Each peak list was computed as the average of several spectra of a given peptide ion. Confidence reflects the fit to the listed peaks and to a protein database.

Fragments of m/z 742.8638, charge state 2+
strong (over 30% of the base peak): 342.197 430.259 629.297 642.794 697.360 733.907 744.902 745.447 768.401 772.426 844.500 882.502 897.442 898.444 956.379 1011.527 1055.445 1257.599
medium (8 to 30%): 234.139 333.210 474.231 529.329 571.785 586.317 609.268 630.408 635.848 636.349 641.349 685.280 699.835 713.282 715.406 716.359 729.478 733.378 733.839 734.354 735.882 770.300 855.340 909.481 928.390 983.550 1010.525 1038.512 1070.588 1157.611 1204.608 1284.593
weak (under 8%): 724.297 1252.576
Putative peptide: SLMDEHGWVPVSK
Certainty: 99%
PTMs: none; Calculated monoisotopic mass: 1483.7129 Da; Cleavages seen: 9 of 12
Peak assignments: 234.14 = y2; 333.21 = y3; 430.26 = y4; 529.33 = y5; 715.41 = y6; 772.43 = y7; 909.48 = y8; 1038.51 = y9; 1284.59 = y11; 642.79 = y11^2; 713.28 = b6; 770.30 = b7; 956.38 = b8; 1055.45 = b9; 685.28 = a6; 928.39 = a8; 733.84 = prec-H2O^2; 734.35 = prec-NH3^2

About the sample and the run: The sample was obtained from Zea mays. How were the ions fragmented? By CID.